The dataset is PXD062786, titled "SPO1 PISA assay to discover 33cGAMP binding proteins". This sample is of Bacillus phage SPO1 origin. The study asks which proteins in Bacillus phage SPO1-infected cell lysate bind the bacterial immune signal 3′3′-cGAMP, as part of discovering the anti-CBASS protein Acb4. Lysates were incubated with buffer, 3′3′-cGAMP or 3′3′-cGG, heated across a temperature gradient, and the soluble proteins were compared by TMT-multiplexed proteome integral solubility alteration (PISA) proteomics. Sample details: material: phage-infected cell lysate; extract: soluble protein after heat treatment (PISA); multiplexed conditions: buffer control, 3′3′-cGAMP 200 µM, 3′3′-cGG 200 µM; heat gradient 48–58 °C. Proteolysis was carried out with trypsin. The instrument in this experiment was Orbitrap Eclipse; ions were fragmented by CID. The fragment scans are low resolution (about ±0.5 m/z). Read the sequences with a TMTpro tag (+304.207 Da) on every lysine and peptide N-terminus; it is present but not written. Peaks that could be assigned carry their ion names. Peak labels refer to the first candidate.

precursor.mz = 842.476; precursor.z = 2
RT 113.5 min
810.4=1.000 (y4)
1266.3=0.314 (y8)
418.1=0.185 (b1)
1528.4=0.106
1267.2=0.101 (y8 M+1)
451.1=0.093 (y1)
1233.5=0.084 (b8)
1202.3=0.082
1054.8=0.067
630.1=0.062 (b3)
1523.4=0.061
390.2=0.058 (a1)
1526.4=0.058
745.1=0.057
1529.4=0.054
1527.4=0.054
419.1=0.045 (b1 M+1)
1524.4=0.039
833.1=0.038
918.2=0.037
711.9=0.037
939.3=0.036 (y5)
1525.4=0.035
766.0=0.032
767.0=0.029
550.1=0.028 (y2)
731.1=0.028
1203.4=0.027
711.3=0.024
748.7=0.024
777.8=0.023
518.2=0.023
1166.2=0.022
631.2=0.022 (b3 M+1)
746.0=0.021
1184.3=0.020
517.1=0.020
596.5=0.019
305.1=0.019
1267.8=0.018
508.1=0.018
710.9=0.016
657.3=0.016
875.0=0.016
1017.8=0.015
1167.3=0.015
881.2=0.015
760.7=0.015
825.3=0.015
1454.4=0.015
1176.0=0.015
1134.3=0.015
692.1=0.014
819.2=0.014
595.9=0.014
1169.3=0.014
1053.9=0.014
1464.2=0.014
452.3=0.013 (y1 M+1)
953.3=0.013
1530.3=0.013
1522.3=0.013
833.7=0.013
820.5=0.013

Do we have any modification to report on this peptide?
Yes. Reportable: oxidation on M6.

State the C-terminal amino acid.
The residue is lysine (K).

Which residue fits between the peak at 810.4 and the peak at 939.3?
A residue mass of 129.0, that of glutamate (E), matches the observed gap of 128.9.

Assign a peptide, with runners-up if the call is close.
IPDDEM[+15.9949]LVK [near certain]